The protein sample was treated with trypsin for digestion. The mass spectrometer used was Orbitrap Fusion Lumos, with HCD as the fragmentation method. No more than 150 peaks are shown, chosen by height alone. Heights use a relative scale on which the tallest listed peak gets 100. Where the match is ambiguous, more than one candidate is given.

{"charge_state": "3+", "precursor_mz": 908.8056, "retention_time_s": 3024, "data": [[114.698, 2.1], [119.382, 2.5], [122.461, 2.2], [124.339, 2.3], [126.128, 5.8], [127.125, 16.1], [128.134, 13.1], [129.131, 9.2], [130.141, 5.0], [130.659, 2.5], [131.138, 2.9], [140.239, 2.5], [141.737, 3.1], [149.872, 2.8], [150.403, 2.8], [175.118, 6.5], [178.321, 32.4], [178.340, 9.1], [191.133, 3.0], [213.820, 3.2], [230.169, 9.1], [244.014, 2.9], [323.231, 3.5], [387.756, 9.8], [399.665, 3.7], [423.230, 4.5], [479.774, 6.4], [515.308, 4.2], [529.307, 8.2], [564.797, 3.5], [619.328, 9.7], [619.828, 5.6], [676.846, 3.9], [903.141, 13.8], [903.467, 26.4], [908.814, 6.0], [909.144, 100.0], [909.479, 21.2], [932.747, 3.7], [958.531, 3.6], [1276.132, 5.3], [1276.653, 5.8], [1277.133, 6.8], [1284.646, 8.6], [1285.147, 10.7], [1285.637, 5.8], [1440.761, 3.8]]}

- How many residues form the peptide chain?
  It contains 19 residues.

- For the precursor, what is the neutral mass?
  2723.395 Da, i.e. (m/z − 1.00728) × 3.

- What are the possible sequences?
  (tmt)-REAVC(cam)IVLSDDTC(cam)SDEK(tmt)IR 99%

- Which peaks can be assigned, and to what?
  y1 = 175.118, y3²⁺ = 323.231, y4²⁺ = 387.756, y8²⁺ = 619.328, y9²⁺ = 676.846, b2 = 515.308, b5²⁺ = 423.230, b6 = 958.531, b6²⁺ = 479.774, b7²⁺ = 529.307, parent-NH3³⁺ = 903.141, parent³⁺ = 908.814, whole tag = 230.169, reporter ion = 126.128, reporter ion = 127.125, reporter ion = 128.134, reporter ion = 129.131, reporter ion = 130.141, reporter ion = 131.138, y8²⁺ iso1 = 619.828, parent-NH3³⁺ iso1 = 903.467

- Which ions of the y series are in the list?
  y1, y3, y4, y8 and y9.

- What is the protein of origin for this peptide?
  Transitional endoplasmic reticulum ATPase (VCP, P55072), residues 65 to 83.

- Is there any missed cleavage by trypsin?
  The sequence shows 2: after R1 and K17.

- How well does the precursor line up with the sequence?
  The calculated m/z equals 908.8069; accordingly, the error equals -1.4 ppm.